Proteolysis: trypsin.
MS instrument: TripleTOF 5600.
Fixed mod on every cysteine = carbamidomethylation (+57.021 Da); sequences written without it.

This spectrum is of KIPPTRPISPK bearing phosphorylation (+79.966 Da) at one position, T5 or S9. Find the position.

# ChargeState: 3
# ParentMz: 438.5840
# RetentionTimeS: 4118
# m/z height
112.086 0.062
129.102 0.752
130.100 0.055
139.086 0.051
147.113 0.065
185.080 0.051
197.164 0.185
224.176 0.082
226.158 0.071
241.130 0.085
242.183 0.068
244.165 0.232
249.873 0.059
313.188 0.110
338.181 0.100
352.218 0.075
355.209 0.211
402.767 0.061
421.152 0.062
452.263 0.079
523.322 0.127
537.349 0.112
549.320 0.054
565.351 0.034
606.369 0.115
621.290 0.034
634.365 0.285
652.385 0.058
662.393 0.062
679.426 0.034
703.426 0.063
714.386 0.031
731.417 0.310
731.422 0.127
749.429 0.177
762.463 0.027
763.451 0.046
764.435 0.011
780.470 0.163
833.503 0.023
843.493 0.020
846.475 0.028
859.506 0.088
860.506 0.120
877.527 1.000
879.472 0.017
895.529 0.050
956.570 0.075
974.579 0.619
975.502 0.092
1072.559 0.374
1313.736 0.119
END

There is a fit between b5 at 537.349 and y5 at 621.290 and S9, and none between b5 at 537.349 and y5 at 621.290 and T5. Site assignment: S9 (KIPPTRPIS(ph)PK).

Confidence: high, 99%
Assignments: y8-H3PO4 (877.53); y1-H2O (129.10); y9-H3PO4 (974.58); y9 (1072.56); y2 (244.17); internal PTR (355.21); y7-H3PO4 (780.47); y5-H3PO4 (523.32); precursor (1313.74); b5 (537.35); y3-H3PO4 (313.19); y8 (975.50); b2-H2O (224.18); internal PPTR (452.26); b2 (242.18); y1 (147.11); imm. R-NH3 (112.09); y6-H3PO4 (679.43); y5 (621.29)